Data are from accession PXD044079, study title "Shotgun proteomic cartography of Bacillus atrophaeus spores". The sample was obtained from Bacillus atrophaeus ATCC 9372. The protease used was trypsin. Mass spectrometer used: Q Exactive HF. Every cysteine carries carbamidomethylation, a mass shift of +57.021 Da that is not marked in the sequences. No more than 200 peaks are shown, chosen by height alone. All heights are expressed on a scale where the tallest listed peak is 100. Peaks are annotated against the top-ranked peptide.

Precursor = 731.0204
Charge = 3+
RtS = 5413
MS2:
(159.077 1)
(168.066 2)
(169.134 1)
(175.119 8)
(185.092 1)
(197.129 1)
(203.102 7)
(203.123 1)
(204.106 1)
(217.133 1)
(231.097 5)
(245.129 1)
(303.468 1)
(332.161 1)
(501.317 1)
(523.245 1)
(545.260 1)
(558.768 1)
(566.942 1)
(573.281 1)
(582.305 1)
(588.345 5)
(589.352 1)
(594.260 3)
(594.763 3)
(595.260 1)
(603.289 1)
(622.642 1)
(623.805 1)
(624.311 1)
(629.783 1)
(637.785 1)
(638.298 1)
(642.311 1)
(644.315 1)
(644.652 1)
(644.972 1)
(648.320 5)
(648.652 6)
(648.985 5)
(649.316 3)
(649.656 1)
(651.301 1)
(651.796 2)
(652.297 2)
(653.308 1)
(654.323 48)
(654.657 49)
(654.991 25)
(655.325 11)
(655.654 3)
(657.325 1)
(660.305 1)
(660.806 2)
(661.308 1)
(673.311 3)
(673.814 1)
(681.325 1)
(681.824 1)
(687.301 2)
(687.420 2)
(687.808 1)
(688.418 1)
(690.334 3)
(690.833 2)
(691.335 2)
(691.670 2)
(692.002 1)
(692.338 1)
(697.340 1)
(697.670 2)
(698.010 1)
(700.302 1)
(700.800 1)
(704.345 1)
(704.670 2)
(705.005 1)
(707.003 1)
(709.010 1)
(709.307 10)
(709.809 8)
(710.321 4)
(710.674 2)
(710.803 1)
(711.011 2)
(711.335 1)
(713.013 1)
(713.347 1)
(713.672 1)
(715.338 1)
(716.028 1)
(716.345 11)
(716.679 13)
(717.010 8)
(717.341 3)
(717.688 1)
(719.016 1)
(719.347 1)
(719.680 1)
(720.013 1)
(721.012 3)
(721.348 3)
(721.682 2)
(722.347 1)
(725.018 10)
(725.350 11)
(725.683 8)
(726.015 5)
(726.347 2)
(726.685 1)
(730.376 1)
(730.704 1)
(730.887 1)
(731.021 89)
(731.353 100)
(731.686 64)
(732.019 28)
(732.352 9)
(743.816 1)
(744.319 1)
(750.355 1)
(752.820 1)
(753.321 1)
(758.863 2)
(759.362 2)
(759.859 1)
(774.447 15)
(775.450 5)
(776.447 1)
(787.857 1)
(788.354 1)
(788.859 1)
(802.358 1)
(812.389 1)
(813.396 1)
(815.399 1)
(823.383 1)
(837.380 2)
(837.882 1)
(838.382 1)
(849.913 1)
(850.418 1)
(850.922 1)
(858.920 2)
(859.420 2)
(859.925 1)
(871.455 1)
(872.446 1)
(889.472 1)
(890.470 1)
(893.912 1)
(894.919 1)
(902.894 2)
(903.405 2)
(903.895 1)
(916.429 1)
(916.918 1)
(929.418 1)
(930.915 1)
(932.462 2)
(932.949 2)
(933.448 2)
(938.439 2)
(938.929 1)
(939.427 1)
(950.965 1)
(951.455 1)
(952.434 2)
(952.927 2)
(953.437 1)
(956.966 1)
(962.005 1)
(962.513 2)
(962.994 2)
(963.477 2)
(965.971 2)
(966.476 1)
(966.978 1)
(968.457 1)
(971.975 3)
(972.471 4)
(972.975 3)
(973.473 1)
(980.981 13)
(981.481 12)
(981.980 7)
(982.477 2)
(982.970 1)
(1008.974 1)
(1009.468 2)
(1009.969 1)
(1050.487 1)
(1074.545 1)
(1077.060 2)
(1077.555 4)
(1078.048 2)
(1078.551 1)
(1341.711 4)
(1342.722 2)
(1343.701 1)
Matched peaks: none made
Likeliest peptide: no confident match
Measured neutral mass: 2190.039 Da